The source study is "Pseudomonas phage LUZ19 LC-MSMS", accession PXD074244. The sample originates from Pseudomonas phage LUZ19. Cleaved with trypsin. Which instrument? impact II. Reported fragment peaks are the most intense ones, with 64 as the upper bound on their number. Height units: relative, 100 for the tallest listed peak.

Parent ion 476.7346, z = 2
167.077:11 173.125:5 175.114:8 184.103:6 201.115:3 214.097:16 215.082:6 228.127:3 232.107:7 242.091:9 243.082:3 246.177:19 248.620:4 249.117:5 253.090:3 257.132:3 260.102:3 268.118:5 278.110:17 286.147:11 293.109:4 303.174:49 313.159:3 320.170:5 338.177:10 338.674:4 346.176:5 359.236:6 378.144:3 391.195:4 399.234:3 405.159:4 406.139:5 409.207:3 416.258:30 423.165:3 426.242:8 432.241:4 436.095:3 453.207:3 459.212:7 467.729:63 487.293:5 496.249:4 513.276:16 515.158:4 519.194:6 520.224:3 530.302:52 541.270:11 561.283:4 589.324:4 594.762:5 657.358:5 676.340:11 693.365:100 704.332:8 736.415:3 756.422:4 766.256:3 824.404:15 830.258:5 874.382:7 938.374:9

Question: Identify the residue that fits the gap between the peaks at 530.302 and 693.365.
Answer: Gap: 163.063 | Match: tyrosine (Y) | Residue mass: 163.063

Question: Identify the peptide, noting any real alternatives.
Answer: {"QMYNIGAR": "confident, 99%"}

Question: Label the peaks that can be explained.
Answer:
| m/z | ion |
|---|---|
| 175.11 | y1+ |
| 232.11 | a2+ |
| 242.09 | b2-H2O+ |
| 243.08 | b2-NH3+ |
| 260.10 | b2+ |
| 278.11 | YN internal |
| 286.15 | y3-NH3+ |
| 303.17 | y3+ |
| 338.67 | y6-NH3++ |
| 391.20 | YNI internal |
| 399.23 | y4-NH3+ |
| 405.16 | b3-H2O+ |
| 406.14 | b3-NH3+ |
| 416.26 | y4+ |
| 423.17 | b3+ |
| 467.73 | precursor-H2O++ |
| 513.28 | y5-NH3+ |
| 519.19 | b4-H2O+ |
| 530.30 | y5+ |
| 676.34 | y6-NH3+ |
| 693.37 | y6+ |
| 824.40 | y7+ |